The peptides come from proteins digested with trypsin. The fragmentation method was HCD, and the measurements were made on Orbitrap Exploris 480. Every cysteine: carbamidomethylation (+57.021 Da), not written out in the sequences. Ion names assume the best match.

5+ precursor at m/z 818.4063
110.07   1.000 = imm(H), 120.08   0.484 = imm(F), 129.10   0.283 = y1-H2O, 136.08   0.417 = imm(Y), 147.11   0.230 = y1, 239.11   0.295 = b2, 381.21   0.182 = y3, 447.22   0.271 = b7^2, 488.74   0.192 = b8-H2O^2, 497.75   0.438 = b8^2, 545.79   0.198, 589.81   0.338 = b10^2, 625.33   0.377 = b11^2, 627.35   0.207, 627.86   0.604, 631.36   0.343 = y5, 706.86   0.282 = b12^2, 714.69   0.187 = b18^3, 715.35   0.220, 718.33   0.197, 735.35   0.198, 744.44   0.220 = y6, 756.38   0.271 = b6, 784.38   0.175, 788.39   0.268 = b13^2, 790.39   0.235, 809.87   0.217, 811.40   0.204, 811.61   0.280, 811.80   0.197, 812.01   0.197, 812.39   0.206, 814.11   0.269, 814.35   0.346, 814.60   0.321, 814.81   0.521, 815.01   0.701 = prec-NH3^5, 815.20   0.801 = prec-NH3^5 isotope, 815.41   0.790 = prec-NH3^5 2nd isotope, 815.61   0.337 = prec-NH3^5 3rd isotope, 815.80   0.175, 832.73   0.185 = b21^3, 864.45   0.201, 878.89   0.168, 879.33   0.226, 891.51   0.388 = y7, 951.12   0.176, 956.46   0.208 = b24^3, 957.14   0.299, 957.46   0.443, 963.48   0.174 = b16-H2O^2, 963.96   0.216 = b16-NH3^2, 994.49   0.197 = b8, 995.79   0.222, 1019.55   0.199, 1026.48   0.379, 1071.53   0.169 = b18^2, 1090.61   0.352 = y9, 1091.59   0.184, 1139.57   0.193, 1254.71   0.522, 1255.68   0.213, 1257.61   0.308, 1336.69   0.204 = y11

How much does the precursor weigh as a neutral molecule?
4086.995 Da, calculated as (m/z − 1.00728) × 5.

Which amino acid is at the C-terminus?
That is lysine (K).

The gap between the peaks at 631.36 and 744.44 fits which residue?
The distance between the peaks is 113.08, which fits the residue mass of leucine or isoleucine (L/I), 113.08.

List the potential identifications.
HTWAFLHTLAAYYPDRPTPEQQQDMAQFIHIFSK (0.99)

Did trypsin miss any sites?
None were missed.

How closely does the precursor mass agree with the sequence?
m/z calculated: 818.4041. Resulting error: +2.7 ppm.